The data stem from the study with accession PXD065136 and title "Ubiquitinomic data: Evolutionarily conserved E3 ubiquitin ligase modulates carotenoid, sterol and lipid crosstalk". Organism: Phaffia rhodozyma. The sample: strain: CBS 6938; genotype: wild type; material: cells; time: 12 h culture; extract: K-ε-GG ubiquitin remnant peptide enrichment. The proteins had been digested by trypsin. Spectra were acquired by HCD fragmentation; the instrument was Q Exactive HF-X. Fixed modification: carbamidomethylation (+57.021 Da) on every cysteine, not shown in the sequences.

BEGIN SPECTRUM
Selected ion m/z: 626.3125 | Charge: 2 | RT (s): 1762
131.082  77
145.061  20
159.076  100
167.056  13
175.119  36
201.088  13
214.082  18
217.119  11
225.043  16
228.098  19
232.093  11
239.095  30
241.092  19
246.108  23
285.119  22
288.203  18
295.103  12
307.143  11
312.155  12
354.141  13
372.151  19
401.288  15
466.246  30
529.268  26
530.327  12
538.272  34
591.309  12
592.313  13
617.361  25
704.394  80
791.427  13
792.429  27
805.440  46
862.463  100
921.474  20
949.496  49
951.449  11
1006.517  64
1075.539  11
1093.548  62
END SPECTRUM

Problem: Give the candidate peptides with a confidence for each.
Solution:
* SASGSGTSSEILR 0.99

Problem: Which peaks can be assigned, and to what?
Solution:
m/z 862.463: y8
m/z 159.076: b2
m/z 704.394: y6
m/z 131.082: a2
m/z 1006.517: y10
m/z 1093.548: y11
m/z 949.496: y9
m/z 805.440: y7
m/z 175.119: y1
m/z 538.272: y11-H2O^2
m/z 466.246: y9-H2O^2
m/z 617.361: y5
m/z 246.108: b3
m/z 285.119: b4-H2O
m/z 145.061: int. SG
m/z 228.098: b3-H2O
m/z 372.151: b5-H2O
m/z 214.082: int. SGS-H2O
m/z 288.203: y2
m/z 401.288: y3
m/z 530.327: y4
m/z 232.093: int. SGS
m/z 1075.539: y11-H2O

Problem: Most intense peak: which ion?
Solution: The peak at m/z 862.463 belongs to y8, i.e. the last 8 residues (GTSSEILR), charge 1+.

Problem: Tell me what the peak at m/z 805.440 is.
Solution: The ion observed at m/z 805.440 is y7. It represents the last 7 residues (TSSEILR), charge 1+.